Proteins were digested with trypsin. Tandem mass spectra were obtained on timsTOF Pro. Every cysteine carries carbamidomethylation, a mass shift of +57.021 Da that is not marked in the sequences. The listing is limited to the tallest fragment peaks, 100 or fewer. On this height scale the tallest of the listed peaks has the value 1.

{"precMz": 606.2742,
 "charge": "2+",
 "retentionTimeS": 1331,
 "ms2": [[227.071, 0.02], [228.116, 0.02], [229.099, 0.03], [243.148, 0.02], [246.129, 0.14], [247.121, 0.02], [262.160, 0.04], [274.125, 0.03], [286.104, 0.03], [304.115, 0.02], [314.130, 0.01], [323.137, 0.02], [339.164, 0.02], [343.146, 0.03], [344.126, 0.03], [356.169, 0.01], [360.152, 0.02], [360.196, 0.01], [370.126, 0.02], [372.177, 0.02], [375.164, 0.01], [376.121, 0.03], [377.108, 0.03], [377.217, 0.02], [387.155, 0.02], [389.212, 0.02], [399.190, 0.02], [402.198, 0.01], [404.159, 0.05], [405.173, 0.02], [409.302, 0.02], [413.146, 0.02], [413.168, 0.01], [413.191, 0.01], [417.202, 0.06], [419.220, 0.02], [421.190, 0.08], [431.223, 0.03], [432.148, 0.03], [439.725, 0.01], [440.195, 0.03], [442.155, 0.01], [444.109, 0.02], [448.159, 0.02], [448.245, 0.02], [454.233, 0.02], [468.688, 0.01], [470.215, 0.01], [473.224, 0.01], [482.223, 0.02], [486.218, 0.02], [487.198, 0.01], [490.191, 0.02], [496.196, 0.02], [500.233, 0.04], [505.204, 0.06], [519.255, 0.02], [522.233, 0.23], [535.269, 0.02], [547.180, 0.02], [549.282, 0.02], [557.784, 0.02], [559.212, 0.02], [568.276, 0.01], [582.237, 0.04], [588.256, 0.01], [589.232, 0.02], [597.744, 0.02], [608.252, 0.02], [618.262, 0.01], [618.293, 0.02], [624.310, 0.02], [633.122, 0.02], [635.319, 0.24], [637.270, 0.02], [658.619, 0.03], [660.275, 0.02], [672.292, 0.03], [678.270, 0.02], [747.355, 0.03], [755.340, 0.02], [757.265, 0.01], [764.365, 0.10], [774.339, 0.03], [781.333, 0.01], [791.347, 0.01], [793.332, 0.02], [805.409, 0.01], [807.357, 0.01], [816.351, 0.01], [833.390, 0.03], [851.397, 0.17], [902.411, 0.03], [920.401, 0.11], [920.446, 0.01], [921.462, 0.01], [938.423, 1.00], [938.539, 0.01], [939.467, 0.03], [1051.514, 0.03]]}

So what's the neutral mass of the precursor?
Computed: 1210.534 Da. Method: (m/z − 1.00728) × 2.

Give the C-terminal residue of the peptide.
The residue is lysine (K).

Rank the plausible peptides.
1. CISSELTCNK (confidence 0.99)

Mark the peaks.
243.148  y2-H2O
246.129  a2
274.125  b2
286.104  SSE-H2O internal
304.115  SSE internal
343.146  b3-H2O
404.159  y3-NH3
417.202  y7-H2O²⁺
421.190  y3
505.204  y4-NH3
522.233  y4
559.212  b5-H2O
618.293  y5-NH3
635.319  y5
672.292  b6-H2O
764.365  y6
791.347  b7
833.390  y7-H2O
851.397  y7
920.401  y8-H2O
938.423  y8
1051.514  y9

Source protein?
Complement component 6, duplicate 2 (c6, A0A674AXB7, Salmo trutta), residues 249 to 258.